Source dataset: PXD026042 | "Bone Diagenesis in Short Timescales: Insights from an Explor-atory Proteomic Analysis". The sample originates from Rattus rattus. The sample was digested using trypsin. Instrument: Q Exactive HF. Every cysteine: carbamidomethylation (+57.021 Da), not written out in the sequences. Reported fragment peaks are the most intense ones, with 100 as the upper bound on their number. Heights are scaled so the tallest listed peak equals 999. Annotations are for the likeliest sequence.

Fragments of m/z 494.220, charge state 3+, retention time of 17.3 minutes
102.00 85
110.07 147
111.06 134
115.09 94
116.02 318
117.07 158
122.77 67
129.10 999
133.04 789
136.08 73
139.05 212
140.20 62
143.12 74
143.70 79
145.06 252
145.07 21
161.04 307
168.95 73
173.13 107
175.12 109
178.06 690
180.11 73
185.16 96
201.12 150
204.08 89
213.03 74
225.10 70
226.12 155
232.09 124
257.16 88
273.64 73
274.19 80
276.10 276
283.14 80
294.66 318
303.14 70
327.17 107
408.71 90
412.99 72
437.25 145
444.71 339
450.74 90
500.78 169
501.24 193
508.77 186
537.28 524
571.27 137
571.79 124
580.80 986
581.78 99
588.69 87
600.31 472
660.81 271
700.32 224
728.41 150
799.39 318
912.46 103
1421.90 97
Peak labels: y2 at 276.10, y4(2+) at 294.66, y6(2+) at 408.71, y8(2+) at 508.77, y9(2+) at 537.28, y10(2+) at 580.80, y11(2+) at 660.81, y1-H2O at 161.04, y4-NH3 at 571.27, y5-NH3 at 700.32, y6-NH3 at 799.39, y10-H2O(2+) at 571.79, a1 at 133.04, int SGS at 232.09
Candidate peptides:
  CCSGSLVERRPC: 0.99
Modified residues: only the fixed ones
Explained intensity: 40%
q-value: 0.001
From protein: Albumin (Alb, P02770)
Cleavage: one end was not made by the enzyme
Residues the ladder does not order: S5-L6, V7-E8, P11-C12